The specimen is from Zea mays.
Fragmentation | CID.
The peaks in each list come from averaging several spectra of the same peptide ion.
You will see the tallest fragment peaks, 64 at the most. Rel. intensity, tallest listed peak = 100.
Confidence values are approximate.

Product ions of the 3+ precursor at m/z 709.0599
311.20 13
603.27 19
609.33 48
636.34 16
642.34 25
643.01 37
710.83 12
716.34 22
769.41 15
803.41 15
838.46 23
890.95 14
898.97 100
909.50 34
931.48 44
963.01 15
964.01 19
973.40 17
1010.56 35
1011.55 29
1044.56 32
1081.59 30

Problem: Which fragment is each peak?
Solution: 609.33 (y5), 838.46 (y7), 909.50 (y8), 1010.56 (y9), 1081.59 (y10), 898.97 (y16++), 963.01 (y17++), 642.34 (y17+++), 803.41 (b7), 931.48 (b8), 1044.56 (b9), 311.20 (b3-H2O), 603.27 (internal PYVDQ), 716.34 (internal PYVDQI), 1011.55 (y9 13C)

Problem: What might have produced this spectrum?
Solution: LSKPYVDQIATATKPHVEK
ID confidence: 99%
Alternatives: n/a